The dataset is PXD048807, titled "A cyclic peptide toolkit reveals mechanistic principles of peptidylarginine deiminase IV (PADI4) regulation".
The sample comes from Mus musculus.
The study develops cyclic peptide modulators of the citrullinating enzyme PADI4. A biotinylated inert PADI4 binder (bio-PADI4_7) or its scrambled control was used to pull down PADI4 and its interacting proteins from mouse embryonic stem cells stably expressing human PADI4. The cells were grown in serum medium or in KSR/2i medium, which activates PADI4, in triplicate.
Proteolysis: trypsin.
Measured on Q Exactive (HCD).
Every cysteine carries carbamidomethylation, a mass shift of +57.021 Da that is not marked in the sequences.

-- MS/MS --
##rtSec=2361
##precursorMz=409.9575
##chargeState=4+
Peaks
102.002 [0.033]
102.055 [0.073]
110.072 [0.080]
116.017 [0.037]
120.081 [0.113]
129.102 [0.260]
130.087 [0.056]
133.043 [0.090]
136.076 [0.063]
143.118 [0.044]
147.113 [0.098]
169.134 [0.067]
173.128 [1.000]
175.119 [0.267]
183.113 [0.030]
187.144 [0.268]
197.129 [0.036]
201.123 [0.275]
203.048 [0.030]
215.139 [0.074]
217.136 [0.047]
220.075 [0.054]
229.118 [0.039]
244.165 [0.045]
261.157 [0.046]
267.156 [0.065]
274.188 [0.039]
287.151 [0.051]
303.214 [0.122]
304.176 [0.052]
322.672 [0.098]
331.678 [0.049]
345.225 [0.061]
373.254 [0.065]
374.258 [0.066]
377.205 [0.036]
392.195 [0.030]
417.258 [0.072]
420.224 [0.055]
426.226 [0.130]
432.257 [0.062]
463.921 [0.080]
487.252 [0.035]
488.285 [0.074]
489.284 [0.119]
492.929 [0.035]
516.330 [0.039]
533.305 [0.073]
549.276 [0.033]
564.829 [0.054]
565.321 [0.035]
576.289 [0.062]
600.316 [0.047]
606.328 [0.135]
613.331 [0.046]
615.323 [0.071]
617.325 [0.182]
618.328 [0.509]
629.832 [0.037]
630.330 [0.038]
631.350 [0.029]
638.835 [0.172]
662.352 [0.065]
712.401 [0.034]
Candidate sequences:
1. CSLFRPVDETEKR 99%
Mods: only the fixed ones
Molecular formula: C69H113N21O23S
Calculated monoisotopic mass: 1635.8039 Da
Precursor error: -1.8 ppm
Share of listed intensity explained: 28%
Bond coverage: 10 of 12
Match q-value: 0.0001
Stretches of unproven order: P6-D8
Fragment assignments:
ion	m/z
y(1)	175.119
y(2)	303.214
y(3)	432.257
y(4)	533.305
y(4)++	267.156
y(5)	662.352
y(5)++	331.678
y(8)++	487.252
y(9)+++	377.205
y(10)++	638.835
y(10)+++	426.226
y(11)+++	463.921
y(12)+++	492.929
y(5)-H2O++	322.672
y(10)-H2O++	629.832
y(10)-NH3++	630.330
a(1)	133.043
a(2)	220.075
internal LFR	417.258
imm. E	102.055
imm. F	120.081